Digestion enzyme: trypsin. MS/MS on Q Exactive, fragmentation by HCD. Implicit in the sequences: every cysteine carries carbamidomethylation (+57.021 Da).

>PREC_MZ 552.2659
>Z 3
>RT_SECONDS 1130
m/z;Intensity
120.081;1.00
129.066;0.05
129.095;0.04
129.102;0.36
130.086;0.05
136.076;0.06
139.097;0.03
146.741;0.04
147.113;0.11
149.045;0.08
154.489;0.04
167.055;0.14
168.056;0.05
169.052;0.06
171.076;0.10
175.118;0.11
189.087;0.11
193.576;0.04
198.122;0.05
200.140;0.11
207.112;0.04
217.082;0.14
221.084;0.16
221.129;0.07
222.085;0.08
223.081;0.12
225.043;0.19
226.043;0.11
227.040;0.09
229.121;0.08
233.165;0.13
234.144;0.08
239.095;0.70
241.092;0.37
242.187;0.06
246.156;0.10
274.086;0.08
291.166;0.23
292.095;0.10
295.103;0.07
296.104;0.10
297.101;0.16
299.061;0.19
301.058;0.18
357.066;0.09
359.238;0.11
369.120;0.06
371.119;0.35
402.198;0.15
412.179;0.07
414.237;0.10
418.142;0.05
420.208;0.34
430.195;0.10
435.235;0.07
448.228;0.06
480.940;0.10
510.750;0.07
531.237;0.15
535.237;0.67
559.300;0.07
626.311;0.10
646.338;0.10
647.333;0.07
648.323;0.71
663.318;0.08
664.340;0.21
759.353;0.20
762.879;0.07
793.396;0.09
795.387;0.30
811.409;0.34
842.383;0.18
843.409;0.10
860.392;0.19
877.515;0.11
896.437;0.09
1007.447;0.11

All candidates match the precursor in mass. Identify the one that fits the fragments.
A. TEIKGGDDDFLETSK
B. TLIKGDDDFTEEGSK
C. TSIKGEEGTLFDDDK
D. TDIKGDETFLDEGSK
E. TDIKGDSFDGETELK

Best fit: D
In terms of matched b and y ions, the counts are 4 for A, 4 for B, 2 for C, 12 for D and 3 for E.

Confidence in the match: very strong
Ion assignments: 147.11: y1, 234.14: y2, 291.17: y3, 420.21: y4, 535.24: y5, 648.32: y6, 795.39: y7, 896.44: y8, 663.32: y12 2+, 217.08: b2, 759.35: b7, 860.39: b8, 129.10: y1-H2O, 130.09: y1-NH3, 402.20: y4-H2O, 842.38: b8-H2O, 189.09: a2, 414.24: int. DIKG, 430.20: int. KGDE, 120.08: imm(F)